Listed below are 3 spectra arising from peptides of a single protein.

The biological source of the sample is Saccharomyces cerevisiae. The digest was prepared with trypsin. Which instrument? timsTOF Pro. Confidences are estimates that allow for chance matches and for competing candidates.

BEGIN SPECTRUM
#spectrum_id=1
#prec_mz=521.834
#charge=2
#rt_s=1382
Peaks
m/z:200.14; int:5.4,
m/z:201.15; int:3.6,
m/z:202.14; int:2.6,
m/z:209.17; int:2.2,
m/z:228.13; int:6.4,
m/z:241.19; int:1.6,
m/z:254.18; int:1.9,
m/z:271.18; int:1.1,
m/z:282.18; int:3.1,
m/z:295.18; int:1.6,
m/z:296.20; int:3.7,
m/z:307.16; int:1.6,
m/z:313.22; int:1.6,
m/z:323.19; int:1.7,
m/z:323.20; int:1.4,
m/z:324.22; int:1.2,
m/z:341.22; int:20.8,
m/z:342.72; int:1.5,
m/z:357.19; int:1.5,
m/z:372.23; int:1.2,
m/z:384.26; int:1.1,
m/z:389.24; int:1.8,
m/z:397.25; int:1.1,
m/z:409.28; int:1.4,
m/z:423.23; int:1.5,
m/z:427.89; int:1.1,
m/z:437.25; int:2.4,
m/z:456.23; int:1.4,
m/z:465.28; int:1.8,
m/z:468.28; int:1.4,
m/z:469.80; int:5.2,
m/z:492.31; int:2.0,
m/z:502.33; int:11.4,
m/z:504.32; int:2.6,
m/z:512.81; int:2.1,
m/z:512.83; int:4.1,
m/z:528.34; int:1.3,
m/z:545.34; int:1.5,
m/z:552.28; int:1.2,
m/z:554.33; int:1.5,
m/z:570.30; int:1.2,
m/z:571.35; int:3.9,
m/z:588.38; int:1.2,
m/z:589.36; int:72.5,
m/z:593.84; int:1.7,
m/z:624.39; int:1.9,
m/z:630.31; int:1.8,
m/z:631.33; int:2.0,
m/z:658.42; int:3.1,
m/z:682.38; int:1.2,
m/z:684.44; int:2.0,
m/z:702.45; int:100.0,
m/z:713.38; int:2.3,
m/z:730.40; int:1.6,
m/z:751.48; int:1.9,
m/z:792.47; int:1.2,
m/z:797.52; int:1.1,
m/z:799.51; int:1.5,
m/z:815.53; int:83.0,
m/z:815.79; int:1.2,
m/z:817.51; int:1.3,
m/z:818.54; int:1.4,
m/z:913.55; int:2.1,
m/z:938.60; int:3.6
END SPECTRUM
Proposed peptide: NLLLSLTLR, probability 0.99
Peak labels: 389.24: y3, 502.33: y4, 589.36: y5, 295.18: y5²⁺, 702.45: y6, 815.53: y7, 228.13: b2, 341.22: b3, 271.18: y2-NH3, 372.23: y3-NH3, 571.35: y5-H2O, 684.44: y6-H2O, 342.72: y6-H2O²⁺, 797.52: y7-H2O, 323.20: b3-H2O, 200.14: a2, 313.22: a3, 512.83: p-H2O²⁺

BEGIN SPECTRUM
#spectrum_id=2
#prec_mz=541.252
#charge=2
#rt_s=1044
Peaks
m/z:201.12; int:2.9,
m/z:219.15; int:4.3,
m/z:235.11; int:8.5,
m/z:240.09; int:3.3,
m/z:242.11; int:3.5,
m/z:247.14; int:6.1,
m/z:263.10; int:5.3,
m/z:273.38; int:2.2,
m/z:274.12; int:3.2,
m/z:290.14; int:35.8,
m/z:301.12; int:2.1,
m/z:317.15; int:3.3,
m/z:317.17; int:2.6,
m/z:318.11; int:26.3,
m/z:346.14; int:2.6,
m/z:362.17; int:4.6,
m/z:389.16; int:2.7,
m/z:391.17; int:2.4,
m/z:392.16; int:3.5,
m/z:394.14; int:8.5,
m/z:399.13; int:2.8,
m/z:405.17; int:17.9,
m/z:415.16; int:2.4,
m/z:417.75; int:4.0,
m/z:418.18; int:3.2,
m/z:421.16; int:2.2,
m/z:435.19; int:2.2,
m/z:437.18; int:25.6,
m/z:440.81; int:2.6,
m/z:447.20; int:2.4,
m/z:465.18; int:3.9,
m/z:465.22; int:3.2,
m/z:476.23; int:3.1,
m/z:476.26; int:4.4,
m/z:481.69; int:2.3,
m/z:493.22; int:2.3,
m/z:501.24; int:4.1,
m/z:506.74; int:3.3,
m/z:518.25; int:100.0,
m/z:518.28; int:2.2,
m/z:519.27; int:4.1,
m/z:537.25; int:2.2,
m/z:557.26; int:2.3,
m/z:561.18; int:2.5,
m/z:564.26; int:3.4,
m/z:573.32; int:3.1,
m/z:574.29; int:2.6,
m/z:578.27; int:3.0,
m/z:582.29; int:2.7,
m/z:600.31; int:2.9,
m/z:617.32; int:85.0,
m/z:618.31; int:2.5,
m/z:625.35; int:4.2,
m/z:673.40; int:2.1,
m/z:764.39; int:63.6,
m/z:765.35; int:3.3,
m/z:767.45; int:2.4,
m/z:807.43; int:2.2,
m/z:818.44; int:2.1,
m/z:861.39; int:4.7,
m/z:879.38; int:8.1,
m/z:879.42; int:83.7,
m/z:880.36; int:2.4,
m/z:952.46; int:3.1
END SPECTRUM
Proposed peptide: AMDFVLDDR, probability 0.99
Peak labels: 290.14: y2, 405.17: y3, 518.25: y4, 617.32: y5, 764.39: y6, 879.42: y7, 318.11: b3, 465.18: b4, 437.18: a4, 219.15: internal-FV-CO, 235.11: internal-DF-CO, 247.14: internal-FV, 263.10: internal-DF, 362.17: internal-DFV, 394.14: internal-MDF

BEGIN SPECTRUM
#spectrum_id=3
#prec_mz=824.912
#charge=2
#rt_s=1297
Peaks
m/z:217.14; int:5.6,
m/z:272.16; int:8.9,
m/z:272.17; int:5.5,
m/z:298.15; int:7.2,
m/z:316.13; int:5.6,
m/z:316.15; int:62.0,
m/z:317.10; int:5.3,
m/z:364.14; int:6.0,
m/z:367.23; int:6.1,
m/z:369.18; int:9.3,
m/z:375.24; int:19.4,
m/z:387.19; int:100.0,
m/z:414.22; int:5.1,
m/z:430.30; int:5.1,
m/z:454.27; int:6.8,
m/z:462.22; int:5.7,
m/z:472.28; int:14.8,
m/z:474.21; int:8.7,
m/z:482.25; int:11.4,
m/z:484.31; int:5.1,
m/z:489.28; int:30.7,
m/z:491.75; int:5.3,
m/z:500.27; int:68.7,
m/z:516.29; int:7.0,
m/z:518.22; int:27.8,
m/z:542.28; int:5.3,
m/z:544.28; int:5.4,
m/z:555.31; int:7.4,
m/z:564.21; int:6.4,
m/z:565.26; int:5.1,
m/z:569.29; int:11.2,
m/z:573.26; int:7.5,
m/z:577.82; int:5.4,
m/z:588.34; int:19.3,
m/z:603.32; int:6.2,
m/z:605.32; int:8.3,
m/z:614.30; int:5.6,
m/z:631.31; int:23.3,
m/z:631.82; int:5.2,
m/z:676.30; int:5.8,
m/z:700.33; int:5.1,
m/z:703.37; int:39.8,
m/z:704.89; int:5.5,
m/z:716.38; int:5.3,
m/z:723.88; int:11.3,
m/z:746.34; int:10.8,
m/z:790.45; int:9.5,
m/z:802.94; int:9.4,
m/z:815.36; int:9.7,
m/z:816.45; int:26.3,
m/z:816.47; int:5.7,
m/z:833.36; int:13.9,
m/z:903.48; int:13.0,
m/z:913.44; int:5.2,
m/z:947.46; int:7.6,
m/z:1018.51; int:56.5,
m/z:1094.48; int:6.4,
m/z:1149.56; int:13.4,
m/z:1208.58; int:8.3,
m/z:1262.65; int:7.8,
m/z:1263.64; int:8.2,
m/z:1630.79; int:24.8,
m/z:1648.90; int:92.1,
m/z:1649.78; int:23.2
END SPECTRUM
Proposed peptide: DSLALMDSIDVNSIR, probability 0.99
Peak labels: 375.24: y3, 489.28: y4, 588.34: y5, 703.37: y6, 816.45: y7, 903.48: y8, 1018.51: y9, 1149.56: y10, 1262.65: y11, 631.82: y11²⁺, 723.88: y13²⁺, 316.15: b3, 387.19: b4, 500.27: b5, 631.31: b6, 746.34: b7, 833.36: b8, 369.18: b4-H2O, 482.25: b5-H2O, 815.36: b8-H2O

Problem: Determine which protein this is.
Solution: Inclusion body clearance protein IML2 (IML2, P47031).

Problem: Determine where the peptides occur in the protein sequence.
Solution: AMDFVLDDR (40-48), DSLALMDSIDVNSIR (435-449), NLLLSLTLR (624-632).

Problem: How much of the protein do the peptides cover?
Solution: They cover 33 of 731 residues (5%).